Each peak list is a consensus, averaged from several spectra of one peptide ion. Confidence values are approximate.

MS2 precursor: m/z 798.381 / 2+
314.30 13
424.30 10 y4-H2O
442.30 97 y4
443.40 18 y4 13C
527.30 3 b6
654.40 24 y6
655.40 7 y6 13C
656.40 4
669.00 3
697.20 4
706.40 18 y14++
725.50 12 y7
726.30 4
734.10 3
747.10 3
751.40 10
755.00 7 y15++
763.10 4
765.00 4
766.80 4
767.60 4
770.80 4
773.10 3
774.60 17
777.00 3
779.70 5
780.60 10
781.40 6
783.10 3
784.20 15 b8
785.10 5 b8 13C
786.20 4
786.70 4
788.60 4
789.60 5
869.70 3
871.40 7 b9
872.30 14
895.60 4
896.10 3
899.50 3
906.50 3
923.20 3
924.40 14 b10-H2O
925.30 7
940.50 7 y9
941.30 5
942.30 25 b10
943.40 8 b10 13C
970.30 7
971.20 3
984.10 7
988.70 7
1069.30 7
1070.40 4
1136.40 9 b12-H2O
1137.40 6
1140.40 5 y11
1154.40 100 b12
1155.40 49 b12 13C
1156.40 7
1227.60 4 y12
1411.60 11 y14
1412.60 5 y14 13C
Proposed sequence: SPPSSAEQSAPDPPTK
Probability correct: 99%
Competing matches: -
Mods: none
Elemental formula: C67H106N18O27
Monoisotopic mass: 1594.7475 Da
Intensity explained: 67%
Bond coverage: 10 of 15
Stretches of unproven order: P3-S4, P11-D12, P13-K16

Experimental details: The biological material was derived from Rattus norvegicus. Ion dissociation was performed by CID. MS2 resolution: low (0.5 m/z tolerance).